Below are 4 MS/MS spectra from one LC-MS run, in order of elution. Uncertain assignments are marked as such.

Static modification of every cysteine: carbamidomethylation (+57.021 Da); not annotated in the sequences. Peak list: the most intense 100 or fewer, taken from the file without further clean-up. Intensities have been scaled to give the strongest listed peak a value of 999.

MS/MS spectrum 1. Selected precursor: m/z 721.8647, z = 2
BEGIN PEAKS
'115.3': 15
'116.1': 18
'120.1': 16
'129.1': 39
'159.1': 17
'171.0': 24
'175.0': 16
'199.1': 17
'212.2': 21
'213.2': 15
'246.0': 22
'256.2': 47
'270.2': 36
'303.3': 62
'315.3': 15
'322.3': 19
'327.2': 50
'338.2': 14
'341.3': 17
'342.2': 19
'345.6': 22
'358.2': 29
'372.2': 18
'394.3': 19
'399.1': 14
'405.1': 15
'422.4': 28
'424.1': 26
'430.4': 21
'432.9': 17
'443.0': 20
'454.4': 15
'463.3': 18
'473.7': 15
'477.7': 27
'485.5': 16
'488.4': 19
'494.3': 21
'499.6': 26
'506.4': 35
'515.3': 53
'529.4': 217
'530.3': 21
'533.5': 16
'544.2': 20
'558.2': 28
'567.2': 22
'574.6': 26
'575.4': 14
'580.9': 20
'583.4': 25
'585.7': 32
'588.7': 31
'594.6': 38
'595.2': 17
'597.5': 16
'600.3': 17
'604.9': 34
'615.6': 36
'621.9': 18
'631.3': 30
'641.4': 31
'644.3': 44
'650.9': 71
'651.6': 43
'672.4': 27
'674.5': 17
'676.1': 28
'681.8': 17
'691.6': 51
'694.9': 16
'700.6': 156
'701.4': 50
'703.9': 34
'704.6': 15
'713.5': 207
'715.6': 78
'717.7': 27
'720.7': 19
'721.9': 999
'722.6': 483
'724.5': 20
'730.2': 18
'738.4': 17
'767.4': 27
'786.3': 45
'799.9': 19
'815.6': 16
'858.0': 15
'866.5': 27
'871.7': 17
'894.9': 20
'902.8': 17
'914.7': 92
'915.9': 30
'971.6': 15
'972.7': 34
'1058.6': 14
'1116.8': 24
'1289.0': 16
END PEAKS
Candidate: [Carbamyl]-VLASGEKADPEAGR (fair)
Interpreted peaks: 115.3 a1+, 256.2 b2+, 303.3 y3+, 327.2 b3+, 422.4 y8++, 454.4 b5-NH3+, 529.4 y5+, 530.3 y5+ isotope, 594.6 y12++, 600.3 b6+, 644.3 y6+, 650.9 y13++, 715.6 y7+, 914.7 b9+, 972.7 y9+, 1116.8 y11+

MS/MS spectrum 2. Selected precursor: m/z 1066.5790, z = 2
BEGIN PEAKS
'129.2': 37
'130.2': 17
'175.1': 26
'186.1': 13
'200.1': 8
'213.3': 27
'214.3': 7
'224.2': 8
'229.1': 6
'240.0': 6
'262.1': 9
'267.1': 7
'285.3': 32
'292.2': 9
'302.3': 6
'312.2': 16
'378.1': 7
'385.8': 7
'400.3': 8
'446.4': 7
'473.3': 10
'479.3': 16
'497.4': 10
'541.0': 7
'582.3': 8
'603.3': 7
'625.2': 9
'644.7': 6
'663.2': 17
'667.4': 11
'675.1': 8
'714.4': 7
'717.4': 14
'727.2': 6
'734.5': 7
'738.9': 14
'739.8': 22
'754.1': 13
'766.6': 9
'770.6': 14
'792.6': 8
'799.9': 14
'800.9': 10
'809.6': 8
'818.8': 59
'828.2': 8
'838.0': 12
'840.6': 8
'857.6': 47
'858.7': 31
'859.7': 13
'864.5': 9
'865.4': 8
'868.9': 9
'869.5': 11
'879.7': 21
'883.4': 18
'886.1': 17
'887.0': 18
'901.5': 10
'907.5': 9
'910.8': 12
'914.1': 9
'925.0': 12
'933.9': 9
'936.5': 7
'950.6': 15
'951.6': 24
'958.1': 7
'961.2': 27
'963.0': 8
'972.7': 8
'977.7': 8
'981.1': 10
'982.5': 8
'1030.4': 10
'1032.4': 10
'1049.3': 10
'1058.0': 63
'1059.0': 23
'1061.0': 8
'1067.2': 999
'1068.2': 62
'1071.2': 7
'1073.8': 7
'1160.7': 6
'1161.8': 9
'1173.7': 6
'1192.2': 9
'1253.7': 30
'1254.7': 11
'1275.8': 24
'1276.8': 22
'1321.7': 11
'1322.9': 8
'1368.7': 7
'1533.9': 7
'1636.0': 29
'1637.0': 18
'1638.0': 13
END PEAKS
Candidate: LVVGKPGLDGHSN[Deamidated]GAEQIALR (good)
Calculated mass: 2131.1386 Da; Matched intensity: 20%; Order not fixed by the main ion series: L1-V2, G4-K5, P6-L8, G14-L20
Interpreted peaks: 175.1 y1+, 213.3 b2+, 312.2 b3+, 497.4 b5+, 818.8 y16++, 840.6 y8-NH3+, 857.6 y8+, 858.7 y8+ isotope, 879.7 b9+, 936.5 b10+, 972.7 y9+, 1058.0 p-H2O++, 1073.8 b11+, 1160.7 b12+, 1253.7 y12+, 1254.7 y12+ isotope, 1275.8 b13+, 1276.8 b13+ isotope, 1368.7 y13+, 1636.0 y16+, 1637.0 y16+ isotope

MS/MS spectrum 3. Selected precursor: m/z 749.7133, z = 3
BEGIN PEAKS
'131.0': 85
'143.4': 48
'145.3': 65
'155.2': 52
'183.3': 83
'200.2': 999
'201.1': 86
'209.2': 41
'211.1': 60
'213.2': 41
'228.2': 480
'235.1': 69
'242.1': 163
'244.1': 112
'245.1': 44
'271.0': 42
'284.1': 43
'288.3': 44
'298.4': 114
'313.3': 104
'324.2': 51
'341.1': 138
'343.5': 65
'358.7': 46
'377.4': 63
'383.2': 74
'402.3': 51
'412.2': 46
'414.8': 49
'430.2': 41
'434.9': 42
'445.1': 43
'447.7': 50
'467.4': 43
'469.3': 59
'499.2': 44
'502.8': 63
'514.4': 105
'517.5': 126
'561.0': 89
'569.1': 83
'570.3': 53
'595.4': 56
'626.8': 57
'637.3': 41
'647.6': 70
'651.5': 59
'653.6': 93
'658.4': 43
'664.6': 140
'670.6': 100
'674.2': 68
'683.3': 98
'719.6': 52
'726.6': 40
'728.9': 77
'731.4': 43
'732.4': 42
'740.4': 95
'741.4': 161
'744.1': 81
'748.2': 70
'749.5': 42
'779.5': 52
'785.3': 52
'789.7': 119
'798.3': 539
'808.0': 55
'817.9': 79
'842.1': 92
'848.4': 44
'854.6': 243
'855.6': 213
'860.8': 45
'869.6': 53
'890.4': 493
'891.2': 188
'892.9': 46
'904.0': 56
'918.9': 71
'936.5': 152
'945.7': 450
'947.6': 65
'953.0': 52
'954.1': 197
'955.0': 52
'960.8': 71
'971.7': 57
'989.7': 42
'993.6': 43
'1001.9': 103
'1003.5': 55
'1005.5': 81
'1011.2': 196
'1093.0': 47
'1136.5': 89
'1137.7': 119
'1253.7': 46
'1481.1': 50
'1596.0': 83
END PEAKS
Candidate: NIIQALNDLDWGN[Deamidated]KTMMIR (good); NIIQALN[Deamidated]DLDWGNKTMMIR (speculative)
Calculated mass: 2246.1188 Da; Matched intensity: 40%; Order not fixed by the main ion series: N1-I2, N7-D8, W11-N13, T15-M17, I18-R19
Interpreted peaks (top candidate): 200.2 a2+, 211.1 b2-NH3+, 228.2 b2+, 288.3 y2+, 313.3 a3+, 324.2 b3-NH3+, 341.1 b3+, 402.3 y3-NH3+, 469.3 b4+, 569.1 y9++, 626.8 y10++, 651.5 y5+, 653.6 b6+, 683.3 y11++, 744.1 p-H2O+++, 779.5 y6+, 798.3 y13++, 854.6 y14++, 890.4 y15++, 954.1 y16++, 1137.7 y9+

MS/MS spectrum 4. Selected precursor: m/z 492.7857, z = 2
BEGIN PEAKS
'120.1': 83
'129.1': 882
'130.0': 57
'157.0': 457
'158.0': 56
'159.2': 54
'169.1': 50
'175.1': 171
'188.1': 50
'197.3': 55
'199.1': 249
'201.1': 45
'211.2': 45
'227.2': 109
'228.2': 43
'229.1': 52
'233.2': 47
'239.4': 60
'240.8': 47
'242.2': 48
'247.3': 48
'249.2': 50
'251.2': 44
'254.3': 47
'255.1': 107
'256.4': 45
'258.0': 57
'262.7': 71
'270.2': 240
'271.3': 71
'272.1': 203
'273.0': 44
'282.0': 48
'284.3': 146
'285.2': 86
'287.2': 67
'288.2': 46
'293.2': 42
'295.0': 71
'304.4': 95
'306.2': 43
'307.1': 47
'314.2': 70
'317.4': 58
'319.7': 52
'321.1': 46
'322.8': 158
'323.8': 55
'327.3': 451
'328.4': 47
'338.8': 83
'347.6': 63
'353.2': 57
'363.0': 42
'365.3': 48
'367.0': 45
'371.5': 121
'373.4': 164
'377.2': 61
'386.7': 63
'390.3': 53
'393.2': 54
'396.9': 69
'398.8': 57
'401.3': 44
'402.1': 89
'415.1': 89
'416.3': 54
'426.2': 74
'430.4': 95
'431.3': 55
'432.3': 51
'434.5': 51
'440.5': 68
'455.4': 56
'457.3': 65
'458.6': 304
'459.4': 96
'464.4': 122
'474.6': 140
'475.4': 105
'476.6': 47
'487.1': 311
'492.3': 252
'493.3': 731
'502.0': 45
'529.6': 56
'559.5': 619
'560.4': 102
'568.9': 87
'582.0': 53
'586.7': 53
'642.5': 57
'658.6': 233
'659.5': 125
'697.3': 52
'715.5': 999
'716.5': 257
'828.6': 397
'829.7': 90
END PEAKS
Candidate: [Carbamyl]-IIGVTWPR (good)
Calculated mass: 983.5553 Da; Matched intensity: 47%; Order not fixed by the main ion series: none
Interpreted peaks: 129.1 a1+, 157.0 b1+, 175.1 y1+, 242.2 a2+, 254.3 y2-H2O+, 270.2 b2+, 272.1 y2+, 327.3 b3+, 415.1 y7++, 426.2 b4+, 458.6 y3+, 459.4 y3+ isotope, 559.5 y4+, 560.4 y4+ isotope, 658.6 y5+, 659.5 y5+ isotope, 715.5 y6+, 716.5 y6+ isotope, 828.6 y7+, 829.7 y7+ isotope

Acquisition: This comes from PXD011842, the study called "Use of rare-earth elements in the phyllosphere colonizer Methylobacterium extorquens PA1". Sample from Methylorubrum extorquens PA1. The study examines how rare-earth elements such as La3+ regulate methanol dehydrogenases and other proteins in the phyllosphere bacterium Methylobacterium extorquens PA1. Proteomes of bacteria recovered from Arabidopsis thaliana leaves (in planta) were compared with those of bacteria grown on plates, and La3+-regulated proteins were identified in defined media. Experimental condition: strain: PA1; material: bacterial cells. Digestion was done with trypsin. The instrument was Orbitrap Fusion, and the fragmentation method was HCD. Fragments were measured at unit resolution, so match them within 0.5 m/z.